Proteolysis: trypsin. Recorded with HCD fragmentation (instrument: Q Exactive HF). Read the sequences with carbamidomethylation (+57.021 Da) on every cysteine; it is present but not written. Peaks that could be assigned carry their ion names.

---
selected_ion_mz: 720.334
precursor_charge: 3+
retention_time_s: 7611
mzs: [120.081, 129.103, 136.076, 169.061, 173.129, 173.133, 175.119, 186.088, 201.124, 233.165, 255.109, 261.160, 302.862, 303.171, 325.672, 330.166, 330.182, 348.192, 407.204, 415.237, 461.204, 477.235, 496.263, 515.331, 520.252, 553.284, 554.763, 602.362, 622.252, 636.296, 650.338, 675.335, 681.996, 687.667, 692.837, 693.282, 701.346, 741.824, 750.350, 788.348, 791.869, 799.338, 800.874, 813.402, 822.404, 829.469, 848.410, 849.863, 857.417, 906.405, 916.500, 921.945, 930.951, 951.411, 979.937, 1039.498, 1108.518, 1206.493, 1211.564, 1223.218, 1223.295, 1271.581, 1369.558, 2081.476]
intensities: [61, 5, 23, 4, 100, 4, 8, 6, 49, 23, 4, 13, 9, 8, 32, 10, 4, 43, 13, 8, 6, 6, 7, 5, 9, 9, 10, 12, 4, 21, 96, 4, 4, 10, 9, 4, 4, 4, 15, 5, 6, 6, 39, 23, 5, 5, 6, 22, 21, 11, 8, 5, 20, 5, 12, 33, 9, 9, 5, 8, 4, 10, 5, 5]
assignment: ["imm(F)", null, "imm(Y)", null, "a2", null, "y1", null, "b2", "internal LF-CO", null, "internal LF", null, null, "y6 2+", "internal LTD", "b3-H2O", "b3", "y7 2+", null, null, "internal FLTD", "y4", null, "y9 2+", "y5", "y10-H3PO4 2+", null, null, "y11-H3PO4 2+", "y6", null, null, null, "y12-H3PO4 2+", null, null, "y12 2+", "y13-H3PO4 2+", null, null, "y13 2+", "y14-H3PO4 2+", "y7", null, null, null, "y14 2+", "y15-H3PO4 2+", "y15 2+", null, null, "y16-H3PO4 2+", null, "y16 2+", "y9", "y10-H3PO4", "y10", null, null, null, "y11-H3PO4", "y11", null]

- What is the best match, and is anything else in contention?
  1. SLFLTDLYS(ph)PEYPGPSHR (confident, 99%)

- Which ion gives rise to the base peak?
  m/z: 173.129 | Ion: a2 | Description: the first 2 residues (SL), charge 1+, minus CO

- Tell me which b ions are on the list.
  b2 and b3.

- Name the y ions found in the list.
  y1, y4, y5, y6, y7, y9, y10, y11, y12, y13, y14, y15 and y16.

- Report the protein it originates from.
  Septin-7 (SEPTIN7, Q16181), residues 69 to 86.